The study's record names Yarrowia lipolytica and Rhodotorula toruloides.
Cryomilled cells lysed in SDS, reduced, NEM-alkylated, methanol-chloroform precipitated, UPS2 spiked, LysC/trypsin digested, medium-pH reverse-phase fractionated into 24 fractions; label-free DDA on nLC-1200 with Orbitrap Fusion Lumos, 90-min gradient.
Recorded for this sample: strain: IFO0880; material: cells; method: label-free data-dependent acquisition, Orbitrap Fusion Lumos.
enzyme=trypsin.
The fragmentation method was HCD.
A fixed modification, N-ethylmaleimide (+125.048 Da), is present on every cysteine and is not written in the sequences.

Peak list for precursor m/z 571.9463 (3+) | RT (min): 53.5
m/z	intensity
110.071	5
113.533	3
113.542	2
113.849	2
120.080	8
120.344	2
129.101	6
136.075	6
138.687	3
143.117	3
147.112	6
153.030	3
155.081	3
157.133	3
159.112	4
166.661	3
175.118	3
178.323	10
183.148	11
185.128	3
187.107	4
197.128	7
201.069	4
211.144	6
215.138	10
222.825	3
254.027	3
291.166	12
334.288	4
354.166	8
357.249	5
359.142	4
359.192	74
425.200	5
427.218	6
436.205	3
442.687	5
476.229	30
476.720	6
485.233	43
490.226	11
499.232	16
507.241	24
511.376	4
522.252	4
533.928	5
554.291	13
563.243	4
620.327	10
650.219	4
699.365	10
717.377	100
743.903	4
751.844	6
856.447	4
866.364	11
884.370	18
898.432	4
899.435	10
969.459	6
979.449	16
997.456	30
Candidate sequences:
* EKHGFCGIPITDSGK	probable
Mods: only the fixed ones
Elemental formula: C75H116N20O24S
Matched intensity: 64%
Bonds covered: 6 of 14
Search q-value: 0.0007
Identified fragments:
- y1, 147.112
- y3, 291.166
- y5, 507.241
- y6, 620.327
- y7, 717.377
- y7²⁺, 359.192
- b7, 884.370
- b7²⁺, 442.687
- b8, 997.456
- b8²⁺, 499.232
- y1-H2O, 129.101
- y2-NH3, 187.107
- y7-H2O, 699.365
- b7-H2O, 866.364
- b8-H2O, 979.449
- b8-H2O²⁺, 490.226
- a8, 969.459
- int(IP-CO), 183.148
- int(IT-H2O), 197.128
- int(IP), 211.144
- int(IT), 215.138
- int(PITD), 427.218
- Imm-H, 110.071
- Imm-F, 120.080